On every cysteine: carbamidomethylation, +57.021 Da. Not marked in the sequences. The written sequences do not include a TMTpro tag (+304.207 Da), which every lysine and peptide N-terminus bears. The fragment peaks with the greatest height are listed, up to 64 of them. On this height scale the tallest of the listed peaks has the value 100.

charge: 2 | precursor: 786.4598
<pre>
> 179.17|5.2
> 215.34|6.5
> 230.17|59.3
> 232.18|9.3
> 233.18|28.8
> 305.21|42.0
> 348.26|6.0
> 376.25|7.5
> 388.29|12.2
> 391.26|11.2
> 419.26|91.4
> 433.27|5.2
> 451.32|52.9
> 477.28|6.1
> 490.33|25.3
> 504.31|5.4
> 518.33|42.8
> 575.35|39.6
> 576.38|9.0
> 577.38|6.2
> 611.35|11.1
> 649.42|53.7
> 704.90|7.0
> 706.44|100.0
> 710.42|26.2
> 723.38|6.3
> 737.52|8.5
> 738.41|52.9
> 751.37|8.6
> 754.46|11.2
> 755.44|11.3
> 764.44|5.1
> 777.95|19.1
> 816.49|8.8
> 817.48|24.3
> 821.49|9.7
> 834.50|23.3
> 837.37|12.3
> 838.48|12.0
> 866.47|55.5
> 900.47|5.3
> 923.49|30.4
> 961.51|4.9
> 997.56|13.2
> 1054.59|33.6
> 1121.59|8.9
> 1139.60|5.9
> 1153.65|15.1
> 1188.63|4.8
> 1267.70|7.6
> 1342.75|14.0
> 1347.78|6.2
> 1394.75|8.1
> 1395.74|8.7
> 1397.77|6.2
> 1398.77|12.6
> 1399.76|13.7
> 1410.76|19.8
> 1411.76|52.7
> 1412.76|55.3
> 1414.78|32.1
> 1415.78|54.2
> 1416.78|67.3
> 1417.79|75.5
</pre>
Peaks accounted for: 451.32 is y1+, 649.42 is y3+, 706.44 is y4+, 834.50 is y5+, 997.56 is y6+, 1054.59 is y7+, 1153.65 is y8+, 419.26 is b1+, 518.33 is b2+, 575.35 is b3+, 738.41 is b4+, 866.47 is b5+, 923.49 is b6+, 1121.59 is b8+, 816.49 is y5-H2O+, 817.48 is y5-NH3+, 391.26 is a1+, 490.33 is a2+, 710.42 is a4+, 838.48 is a5+, 777.95 is prec-NH3++, 305.21 is intact tag
First choice: NVGYQGPTK
Reliability: 0.99
Modified residues: only the fixed ones
Formula: C58[13C]14H116N14[15N]4O20
Theoretical neutral mass: 1570.8964 Da
Share of listed intensity explained: 52%
Protein's organism: Homo sapiens
Order taken from the database: P7-T8

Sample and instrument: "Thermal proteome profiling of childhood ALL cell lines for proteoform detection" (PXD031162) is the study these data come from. Species sampled: Homo sapiens. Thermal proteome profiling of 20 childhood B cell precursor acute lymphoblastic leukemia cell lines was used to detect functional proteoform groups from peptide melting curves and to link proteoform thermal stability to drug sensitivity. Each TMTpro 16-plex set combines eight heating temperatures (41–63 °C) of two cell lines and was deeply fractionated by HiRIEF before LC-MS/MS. Conditions of this sample: material: cells; health: childhood B cell precursor acute lymphoblastic leukemia; extract: soluble protein after heat treatment; fraction: 56. The proteins were cleaved with trypsin. Mass spectrometer Q Exactive HF, fragmentation HCD.